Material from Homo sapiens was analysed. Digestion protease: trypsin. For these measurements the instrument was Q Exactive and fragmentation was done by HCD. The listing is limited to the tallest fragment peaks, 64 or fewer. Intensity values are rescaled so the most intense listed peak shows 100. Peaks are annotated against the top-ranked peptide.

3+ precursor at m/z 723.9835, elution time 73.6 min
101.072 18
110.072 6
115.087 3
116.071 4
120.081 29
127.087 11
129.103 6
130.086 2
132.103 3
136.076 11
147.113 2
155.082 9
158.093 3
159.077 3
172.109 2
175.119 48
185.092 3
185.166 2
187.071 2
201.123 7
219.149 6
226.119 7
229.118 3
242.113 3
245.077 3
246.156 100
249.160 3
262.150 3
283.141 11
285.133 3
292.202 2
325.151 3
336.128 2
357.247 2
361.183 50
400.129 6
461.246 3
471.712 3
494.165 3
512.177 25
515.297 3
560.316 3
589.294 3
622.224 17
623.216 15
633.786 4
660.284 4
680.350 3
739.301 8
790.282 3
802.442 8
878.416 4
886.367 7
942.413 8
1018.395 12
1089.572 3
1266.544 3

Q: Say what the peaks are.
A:
y1 +R 175.12
y2 +A 246.16
y3 +D 361.18
y4 +C(+47.98) 512.18
y6 +VQ 739.30
y7 +F 886.37
b2 +GP 155.08
b3 +Q 283.14
b6 +LFH 680.35
b8 +M(+15.99)D 942.41
b8(2+) 471.71
y1-17 158.09
y4-18 494.17
y5-18 622.22
y5-17 623.22
b8-64 878.42
b12-18 1266.54
b12-18(2+) 633.79
a2 127.09
internal GT 159.08
internal PS 185.09
internal DA 187.07
internal PQ 226.12
internal PSG 242.11
internal FH 285.13
internal HM(+15.99)D 400.13
internal PSGTFV 589.29
imm Q 101.07
imm H 110.07
imm F 120.08

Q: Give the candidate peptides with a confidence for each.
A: GPQLFHM(+15.99)DPSGTFVQC(+47.98)DAR
Match probability: 0.90